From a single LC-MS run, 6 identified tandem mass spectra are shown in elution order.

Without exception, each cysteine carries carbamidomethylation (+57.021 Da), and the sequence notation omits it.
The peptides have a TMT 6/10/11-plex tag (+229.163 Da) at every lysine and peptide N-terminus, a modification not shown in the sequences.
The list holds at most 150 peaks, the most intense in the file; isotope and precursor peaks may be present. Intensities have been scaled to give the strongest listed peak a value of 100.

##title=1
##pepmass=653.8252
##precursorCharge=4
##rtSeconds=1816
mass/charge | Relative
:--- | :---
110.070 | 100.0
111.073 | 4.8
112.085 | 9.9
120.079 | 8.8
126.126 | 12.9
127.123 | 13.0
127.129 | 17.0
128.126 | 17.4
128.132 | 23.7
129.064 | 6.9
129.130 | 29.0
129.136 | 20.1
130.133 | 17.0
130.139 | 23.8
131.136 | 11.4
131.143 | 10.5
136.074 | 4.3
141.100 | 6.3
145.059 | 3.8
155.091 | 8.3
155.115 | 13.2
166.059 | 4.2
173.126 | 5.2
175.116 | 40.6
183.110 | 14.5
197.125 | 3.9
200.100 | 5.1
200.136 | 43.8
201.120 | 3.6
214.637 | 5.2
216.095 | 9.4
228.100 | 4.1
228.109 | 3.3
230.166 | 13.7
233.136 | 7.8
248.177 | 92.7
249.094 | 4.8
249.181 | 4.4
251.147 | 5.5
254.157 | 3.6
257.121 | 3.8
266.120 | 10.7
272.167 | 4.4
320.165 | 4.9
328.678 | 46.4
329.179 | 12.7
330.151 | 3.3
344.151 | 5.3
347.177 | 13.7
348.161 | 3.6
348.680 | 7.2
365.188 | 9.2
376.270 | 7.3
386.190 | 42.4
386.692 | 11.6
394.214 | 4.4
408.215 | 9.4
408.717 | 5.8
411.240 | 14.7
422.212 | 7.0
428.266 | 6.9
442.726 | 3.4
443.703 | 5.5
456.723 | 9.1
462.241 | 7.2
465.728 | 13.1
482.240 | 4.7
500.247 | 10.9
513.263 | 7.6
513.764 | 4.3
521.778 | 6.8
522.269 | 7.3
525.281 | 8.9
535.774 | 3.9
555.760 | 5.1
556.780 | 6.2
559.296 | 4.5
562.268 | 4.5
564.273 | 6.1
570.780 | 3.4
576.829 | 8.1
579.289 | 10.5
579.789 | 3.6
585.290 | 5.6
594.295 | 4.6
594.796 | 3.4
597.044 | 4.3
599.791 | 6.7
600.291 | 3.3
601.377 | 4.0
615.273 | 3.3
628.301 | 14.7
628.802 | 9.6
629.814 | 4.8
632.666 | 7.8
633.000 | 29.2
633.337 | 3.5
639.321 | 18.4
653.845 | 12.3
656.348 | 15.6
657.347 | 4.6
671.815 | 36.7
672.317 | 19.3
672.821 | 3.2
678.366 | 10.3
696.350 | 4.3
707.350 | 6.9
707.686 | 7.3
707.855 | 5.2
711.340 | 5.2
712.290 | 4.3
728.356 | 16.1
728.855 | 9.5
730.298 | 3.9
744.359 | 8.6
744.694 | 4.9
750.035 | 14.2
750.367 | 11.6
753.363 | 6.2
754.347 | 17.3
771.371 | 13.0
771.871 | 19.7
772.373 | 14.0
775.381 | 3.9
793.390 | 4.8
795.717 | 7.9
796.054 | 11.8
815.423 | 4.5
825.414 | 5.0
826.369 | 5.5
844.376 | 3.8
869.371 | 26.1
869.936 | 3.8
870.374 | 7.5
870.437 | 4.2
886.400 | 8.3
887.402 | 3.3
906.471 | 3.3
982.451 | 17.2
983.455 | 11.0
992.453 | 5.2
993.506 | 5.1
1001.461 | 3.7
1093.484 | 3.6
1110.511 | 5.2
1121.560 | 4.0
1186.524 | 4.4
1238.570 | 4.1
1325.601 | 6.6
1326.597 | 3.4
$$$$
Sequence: NLHQSNFSLSGAQIDDNNPRR (near certain, 99%)
Share of listed intensity explained: 62%; Taxon: Mus musculus
Fragment ions:
110.070 H immonium
111.073 H immonium 13C
112.085 R-NH3 immonium
120.079 F immonium
126.126 reporter
127.123 reporter
127.129 reporter
128.126 reporter
128.132 reporter
129.064 internal GA
129.130 reporter
129.136 reporter
130.133 reporter
130.139 reporter
131.136 reporter
131.143 reporter
145.059 internal SG
173.126 internal SL-CO
175.116 y1
183.110 internal SL-H2O
200.100 internal AQ
201.120 internal SL
214.637 y3++
216.095 internal QS
230.166 intact tag
251.147 internal LH
254.157 internal PR
257.121 internal GAQ
266.120 internal HQ
320.165 y5-NH3++
328.678 y5++
329.179 internal LSGA
344.151 internal SGAQ
386.190 y6++
386.692 y6++ 13C
411.240 y3-NH3
428.266 y3
443.703 y7++
462.241 b6++
482.240 internal NNPR
500.247 y8++
525.281 y4-NH3
535.774 b7++
555.760 y9-NH3++
564.273 y9++
570.780 b8-NH3++
579.289 b8++
579.789 b8++ 13C
599.791 y10++
600.291 y10++ 13C
628.301 y11++
628.802 y11++ 13C
639.321 y5-NH3
656.348 y5
657.347 y5 13C
671.815 y12++
672.317 y12++ 13C
672.821 y12++ 13C2
728.356 y13++
728.855 y13++ 13C
753.363 y6-H2O
754.347 y6-NH3
771.371 y6
771.871 y14++
772.373 y14++ 13C
869.371 y7-NH3
870.374 y7-NH3 13C
886.400 y7
887.402 y7 13C
982.451 y8-NH3
983.455 y8-NH3 13C
1110.511 y9-NH3
1238.570 y11-NH3
1325.601 y12-NH3
1326.597 y12-NH3 13C

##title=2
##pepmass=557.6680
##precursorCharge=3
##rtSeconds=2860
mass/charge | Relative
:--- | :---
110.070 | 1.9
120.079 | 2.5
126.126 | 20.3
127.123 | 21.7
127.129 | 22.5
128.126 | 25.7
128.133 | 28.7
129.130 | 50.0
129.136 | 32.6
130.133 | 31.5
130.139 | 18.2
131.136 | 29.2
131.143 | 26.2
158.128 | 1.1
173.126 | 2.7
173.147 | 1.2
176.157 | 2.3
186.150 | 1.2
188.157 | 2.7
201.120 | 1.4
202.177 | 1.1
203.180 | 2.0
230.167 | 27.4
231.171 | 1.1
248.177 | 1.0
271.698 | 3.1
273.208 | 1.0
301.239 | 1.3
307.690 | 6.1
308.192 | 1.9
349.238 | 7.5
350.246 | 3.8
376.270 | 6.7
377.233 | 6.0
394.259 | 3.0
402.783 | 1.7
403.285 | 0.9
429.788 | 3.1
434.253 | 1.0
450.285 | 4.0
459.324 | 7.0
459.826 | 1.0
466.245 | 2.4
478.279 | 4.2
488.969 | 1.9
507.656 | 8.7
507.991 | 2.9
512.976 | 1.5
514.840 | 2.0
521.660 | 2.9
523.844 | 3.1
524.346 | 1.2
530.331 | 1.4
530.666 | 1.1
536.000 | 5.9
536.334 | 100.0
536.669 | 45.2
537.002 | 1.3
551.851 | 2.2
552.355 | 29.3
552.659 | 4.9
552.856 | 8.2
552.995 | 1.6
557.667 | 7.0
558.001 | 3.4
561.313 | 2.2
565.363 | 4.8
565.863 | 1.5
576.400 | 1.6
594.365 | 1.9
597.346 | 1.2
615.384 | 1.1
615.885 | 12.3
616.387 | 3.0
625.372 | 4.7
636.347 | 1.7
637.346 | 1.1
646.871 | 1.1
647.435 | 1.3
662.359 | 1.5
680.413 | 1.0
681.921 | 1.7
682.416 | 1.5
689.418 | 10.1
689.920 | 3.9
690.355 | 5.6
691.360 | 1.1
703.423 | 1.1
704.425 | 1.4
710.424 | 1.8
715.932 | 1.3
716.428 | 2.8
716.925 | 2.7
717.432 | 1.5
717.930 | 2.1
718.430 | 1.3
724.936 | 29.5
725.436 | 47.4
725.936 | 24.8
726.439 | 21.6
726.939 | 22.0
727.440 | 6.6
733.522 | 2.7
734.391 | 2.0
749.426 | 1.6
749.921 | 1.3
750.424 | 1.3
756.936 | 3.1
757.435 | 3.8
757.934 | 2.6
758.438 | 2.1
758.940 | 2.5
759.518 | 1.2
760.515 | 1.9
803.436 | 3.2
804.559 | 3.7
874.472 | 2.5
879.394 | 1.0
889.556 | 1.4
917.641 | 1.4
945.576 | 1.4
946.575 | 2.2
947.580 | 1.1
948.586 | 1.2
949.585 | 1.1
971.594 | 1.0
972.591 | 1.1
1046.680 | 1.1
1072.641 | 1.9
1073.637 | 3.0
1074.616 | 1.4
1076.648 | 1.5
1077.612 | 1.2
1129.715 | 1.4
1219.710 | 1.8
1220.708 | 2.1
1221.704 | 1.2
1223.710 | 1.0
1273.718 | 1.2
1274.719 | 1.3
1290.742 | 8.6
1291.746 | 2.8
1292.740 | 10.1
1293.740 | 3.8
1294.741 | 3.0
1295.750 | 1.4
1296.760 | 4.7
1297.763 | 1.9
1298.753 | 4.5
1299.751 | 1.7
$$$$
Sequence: FTM(ox)ELAKK (very likely, 90%)
Share of listed intensity explained: 56%; Taxon: Mus musculus
Fragment ions:
120.079 F immonium
126.126 reporter
127.123 reporter
127.129 reporter
128.126 reporter
128.133 reporter
129.130 reporter
129.136 reporter
130.133 reporter
130.139 reporter
131.136 reporter
131.143 reporter
230.167 intact tag
231.171 intact tag 13C
349.238 a1
376.270 y1
377.233 b1
402.783 y3++
403.285 y3++ 13C
450.285 a2
459.324 y4++
459.826 y4++ 13C
478.279 b2
514.840 y5-H2O++
523.844 y5++
524.346 y5++ 13C
536.334 precursor-CH4SO+++
536.669 precursor-CH4SO+++ 13C
537.002 precursor-CH4SO+++ 13C2
557.667 precursor+++
558.001 precursor+++ 13C
561.313 b3-CH4SO
690.355 b4-CH4SO
691.360 b4-CH4SO 13C
733.522 y2
803.436 b5-CH4SO
804.559 y3
874.472 b6-CH4SO
917.641 y4
1046.680 y5
1129.715 y6-CH4SO

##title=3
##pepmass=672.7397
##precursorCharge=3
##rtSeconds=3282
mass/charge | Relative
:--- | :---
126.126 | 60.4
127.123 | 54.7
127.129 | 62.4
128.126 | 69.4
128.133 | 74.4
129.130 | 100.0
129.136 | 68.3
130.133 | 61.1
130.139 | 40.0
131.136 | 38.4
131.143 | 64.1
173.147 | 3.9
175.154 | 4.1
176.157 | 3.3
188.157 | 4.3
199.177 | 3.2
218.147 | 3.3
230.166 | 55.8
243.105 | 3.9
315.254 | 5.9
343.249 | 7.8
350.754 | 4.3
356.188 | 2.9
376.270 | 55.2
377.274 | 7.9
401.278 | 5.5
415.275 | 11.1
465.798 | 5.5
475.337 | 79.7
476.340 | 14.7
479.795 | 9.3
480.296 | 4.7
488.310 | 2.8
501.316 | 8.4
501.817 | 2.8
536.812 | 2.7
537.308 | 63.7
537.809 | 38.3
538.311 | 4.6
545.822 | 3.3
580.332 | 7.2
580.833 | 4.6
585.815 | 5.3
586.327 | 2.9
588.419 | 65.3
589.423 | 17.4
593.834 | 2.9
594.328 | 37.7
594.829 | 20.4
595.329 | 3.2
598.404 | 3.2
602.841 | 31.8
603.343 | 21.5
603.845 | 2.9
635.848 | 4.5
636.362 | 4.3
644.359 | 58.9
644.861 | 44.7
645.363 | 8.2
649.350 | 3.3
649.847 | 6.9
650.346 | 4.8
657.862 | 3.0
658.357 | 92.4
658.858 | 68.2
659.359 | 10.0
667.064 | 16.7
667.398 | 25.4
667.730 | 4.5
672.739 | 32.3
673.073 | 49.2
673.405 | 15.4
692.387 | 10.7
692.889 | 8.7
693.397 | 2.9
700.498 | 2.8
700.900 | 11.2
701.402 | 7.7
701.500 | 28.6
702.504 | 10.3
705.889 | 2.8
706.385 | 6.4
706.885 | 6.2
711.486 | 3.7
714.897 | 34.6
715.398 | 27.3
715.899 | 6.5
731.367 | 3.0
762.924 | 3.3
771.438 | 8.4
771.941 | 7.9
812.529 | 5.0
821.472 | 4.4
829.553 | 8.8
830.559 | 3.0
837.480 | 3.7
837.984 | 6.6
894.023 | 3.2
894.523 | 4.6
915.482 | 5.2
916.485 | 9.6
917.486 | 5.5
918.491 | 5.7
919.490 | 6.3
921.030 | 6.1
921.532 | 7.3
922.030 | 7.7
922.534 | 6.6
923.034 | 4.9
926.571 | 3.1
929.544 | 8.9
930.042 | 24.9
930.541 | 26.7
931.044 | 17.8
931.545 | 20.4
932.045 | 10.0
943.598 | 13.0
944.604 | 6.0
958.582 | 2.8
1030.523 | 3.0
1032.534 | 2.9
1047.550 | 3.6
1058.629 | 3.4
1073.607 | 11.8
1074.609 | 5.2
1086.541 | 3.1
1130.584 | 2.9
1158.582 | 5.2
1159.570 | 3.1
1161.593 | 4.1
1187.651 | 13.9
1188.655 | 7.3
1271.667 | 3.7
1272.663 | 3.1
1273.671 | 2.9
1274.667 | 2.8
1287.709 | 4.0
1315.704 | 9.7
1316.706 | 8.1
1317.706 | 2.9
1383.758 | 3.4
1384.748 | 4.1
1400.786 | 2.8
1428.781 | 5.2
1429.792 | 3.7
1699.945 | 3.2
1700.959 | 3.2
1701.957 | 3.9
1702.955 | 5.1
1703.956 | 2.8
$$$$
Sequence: IKEEDNQLIVK (near certain, 99%)
Share of listed intensity explained: 76%; Taxon: Mus musculus
Fragment ions:
126.126 reporter
127.123 reporter
127.129 reporter
128.126 reporter
128.133 reporter
129.130 reporter
129.136 reporter
130.133 reporter
130.139 reporter
131.136 reporter
131.143 reporter
230.166 intact tag
243.105 internal NQ
315.254 a1
343.249 b1
350.754 b2++
356.188 internal NQL
376.270 y1
377.274 y1 13C
415.275 b3++
475.337 y2
476.340 y2 13C
479.795 b4++
480.296 b4++ 13C
537.308 b5++
537.809 b5++ 13C
538.311 b5++ 13C2
585.815 b6-NH3++
588.419 y3
589.423 y3 13C
594.328 b6++
594.829 b6++ 13C
595.329 b6++ 13C2
649.350 b7-H2O++
649.847 b7-NH3++
650.346 b7-NH3++ 13C
658.357 b7++
658.858 b7++ 13C
659.359 b7++ 13C2
667.064 precursor-NH3+++
667.398 precursor-NH3+++ 13C
667.730 precursor-NH3+++ 13C2
672.739 precursor+++
673.073 precursor+++ 13C
673.405 precursor+++ 13C2
700.498 b2
701.500 y4
702.504 y4 13C
705.889 b8-H2O++
706.385 b8-NH3++
706.885 b8-NH3++ 13C
714.897 b8++
715.398 b8++ 13C
715.899 b8++ 13C2
731.367 internal KEED
762.924 b9-NH3++
771.438 b9++
771.941 b9++ 13C
837.480 y10++
837.984 y10++ 13C
926.571 y6-NH3
943.598 y6
944.604 y6 13C
958.582 b4
1058.629 y7
1073.607 b5
1074.609 b5 13C
1187.651 b6
1188.655 b6 13C
1287.709 a7
1315.704 b7
1316.706 b7 13C
1317.706 b7 13C2
1400.786 a8
1428.781 b8
1429.792 b8 13C

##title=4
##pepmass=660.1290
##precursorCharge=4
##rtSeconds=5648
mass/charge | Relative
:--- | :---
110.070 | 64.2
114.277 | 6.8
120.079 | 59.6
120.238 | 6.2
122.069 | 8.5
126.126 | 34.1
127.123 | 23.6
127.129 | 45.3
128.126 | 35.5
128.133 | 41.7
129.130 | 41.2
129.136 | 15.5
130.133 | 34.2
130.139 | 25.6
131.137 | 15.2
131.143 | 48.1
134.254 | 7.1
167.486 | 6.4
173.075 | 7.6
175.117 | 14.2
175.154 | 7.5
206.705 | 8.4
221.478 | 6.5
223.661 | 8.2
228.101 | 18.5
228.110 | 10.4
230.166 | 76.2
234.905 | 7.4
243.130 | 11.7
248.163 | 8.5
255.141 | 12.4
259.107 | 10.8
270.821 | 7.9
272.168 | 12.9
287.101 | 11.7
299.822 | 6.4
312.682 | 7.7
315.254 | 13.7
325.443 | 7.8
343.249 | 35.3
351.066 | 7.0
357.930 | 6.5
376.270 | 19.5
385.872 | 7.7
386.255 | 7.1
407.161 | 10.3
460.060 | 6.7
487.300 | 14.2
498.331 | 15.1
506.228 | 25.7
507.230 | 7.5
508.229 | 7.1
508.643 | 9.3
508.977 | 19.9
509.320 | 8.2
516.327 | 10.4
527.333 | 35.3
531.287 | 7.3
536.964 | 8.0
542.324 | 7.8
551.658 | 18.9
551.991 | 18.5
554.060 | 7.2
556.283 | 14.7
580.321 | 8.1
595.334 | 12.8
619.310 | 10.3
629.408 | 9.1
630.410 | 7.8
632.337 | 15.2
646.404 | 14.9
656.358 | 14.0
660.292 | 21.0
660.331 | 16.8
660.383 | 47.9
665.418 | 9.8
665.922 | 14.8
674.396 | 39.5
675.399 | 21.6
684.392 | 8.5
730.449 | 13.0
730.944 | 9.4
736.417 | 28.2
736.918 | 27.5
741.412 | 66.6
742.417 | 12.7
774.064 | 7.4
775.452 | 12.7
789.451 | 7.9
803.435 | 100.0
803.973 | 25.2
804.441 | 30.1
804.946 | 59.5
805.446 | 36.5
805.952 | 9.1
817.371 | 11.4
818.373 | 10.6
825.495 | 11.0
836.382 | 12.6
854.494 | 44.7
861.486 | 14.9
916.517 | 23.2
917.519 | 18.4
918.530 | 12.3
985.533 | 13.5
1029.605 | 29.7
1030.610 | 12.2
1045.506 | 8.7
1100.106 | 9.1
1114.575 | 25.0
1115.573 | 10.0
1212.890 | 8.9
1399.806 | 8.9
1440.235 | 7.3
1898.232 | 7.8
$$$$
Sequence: LPSFELLHKEMLGGEIIPR (near certain, 99%)
Share of listed intensity explained: 68%; Taxon: Mus musculus
Fragment ions:
110.070 H immonium
120.079 F immonium
126.126 reporter
127.123 reporter
127.129 reporter
128.126 reporter
128.133 reporter
129.130 reporter
129.136 reporter
130.133 reporter
130.139 reporter
131.137 reporter
131.143 reporter
175.117 y1
230.166 intact tag
243.130 internal EL
255.141 y2-NH3
272.168 y2
315.254 a1
343.249 b1
487.300 internal KE
498.331 y4
508.643 b9+++
509.320 b3-H2O
527.333 b3
536.964 y12+++
551.658 b10+++
551.991 b10+++ 13C
595.334 b11+++
646.404 a4
674.396 b4
675.399 b4 13C
684.392 y6
736.417 y11++
736.918 y11++ 13C
741.412 y7
742.417 y7 13C
789.451 b17+++
803.435 b5
804.441 b5 13C
804.946 y12++
805.446 y12++ 13C
805.952 y12++ 13C2
854.494 y8
861.486 y13++
916.517 b6
917.519 b6 13C
918.530 b6 13C2
985.533 y9
1029.605 b7
1030.610 b7 13C
1114.575 y10
1115.573 y10 13C

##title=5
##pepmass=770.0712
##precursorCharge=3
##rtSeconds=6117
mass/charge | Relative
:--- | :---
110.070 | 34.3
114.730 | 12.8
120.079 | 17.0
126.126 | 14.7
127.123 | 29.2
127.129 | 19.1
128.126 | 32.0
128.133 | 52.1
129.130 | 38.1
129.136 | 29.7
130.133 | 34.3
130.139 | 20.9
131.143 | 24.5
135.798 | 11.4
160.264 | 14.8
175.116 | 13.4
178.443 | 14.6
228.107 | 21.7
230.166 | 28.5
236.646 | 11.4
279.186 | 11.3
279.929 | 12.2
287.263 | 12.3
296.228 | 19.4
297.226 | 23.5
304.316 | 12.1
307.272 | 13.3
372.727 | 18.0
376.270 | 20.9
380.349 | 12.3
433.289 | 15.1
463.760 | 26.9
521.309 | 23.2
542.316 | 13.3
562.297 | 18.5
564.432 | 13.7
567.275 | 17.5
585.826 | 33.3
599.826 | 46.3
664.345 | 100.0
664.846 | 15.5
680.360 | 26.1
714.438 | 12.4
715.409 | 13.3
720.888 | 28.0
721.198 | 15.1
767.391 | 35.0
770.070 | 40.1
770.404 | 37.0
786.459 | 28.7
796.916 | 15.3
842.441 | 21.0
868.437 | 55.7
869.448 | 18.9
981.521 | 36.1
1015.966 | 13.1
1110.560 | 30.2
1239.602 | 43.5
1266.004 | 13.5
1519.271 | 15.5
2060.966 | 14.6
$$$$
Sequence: SRTPTSPLEELTSLFTSGR (very likely, 90%)
Share of listed intensity explained: 62%; Taxon: Mus musculus
Fragment ions:
120.079 F immonium
126.126 reporter
127.123 reporter
127.129 reporter
128.126 reporter
128.133 reporter
129.130 reporter
129.136 reporter
130.133 reporter
130.139 reporter
131.143 reporter
175.116 y1
230.166 intact tag
567.275 y5
599.826 b9++
664.345 b10++
664.846 b10++ 13C
680.360 y6
720.888 b11++
767.391 y7
770.070 precursor+++
770.404 precursor+++ 13C
842.441 b6-NH3
868.437 y8
869.448 y8 13C
981.521 y9
1110.560 y10
1239.602 y11

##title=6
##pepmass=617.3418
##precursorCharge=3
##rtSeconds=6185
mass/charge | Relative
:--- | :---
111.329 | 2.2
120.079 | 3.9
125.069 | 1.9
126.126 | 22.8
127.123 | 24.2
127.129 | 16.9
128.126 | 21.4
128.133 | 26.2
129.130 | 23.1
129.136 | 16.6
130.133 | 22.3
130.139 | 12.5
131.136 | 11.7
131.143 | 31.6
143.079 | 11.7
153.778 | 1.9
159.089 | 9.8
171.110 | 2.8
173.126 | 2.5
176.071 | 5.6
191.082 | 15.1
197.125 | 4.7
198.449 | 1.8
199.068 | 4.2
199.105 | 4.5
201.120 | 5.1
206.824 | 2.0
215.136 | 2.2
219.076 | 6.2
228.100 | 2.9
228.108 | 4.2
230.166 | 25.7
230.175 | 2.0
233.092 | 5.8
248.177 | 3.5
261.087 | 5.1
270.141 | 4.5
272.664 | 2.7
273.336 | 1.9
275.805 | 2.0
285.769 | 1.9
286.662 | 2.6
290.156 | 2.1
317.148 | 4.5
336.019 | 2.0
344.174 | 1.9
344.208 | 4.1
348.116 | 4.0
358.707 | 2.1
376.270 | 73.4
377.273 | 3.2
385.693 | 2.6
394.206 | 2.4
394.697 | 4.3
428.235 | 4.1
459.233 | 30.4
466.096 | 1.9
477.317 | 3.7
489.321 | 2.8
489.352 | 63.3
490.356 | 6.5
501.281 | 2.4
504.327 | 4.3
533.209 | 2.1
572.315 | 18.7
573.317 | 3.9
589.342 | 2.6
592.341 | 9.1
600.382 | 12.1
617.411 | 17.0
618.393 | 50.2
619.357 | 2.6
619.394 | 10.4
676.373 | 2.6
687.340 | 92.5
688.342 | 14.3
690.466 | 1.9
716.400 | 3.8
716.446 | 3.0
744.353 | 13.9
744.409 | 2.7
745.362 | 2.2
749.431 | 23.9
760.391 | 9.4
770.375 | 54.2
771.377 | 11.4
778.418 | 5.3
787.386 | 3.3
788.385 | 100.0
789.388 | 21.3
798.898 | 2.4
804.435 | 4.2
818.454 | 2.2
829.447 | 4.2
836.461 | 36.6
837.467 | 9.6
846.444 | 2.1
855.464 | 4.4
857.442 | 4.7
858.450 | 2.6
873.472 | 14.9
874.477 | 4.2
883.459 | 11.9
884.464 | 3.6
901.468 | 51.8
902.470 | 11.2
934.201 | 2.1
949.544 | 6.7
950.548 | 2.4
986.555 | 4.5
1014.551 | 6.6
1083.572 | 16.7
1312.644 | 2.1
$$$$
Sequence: NDLDTLLSMEIK (near certain, 99%)
Share of listed intensity explained: 78%; Taxon: Mus musculus
Fragment ions:
126.126 reporter
127.123 reporter
127.129 reporter
128.126 reporter
128.133 reporter
129.130 reporter
129.136 reporter
130.133 reporter
130.139 reporter
131.136 reporter
131.143 reporter
173.126 internal LS-CO
191.082 internal SM-CO
197.125 internal TL-H2O
201.120 internal LS
215.136 internal TL
219.076 internal SM
230.166 intact tag
233.092 internal ME-CO
261.087 internal ME
344.208 b1
348.116 internal SME
376.270 y1
377.273 y1 13C
459.233 b2
489.352 y2
490.356 y2 13C
572.315 b3
573.317 b3 13C
600.382 y3-H2O
687.340 b4
688.342 b4 13C
749.431 y4
760.391 a5
770.375 b5-H2O
771.377 b5-H2O 13C
788.385 b5
789.388 b5 13C
818.454 y5-H2O
836.461 y5
837.467 y5 13C
873.472 a6
874.477 a6 13C
883.459 b6-H2O
884.464 b6-H2O 13C
901.468 b6
902.470 b6 13C
949.544 y6
950.548 y6 13C
986.555 a7
1014.551 b7
1083.572 b8-H2O

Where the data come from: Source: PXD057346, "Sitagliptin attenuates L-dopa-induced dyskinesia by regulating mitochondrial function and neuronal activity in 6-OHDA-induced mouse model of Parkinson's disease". Sample: Mus musculus. The enzyme used for digestion was trypsin. Setup: Orbitrap Exploris 240, HCD.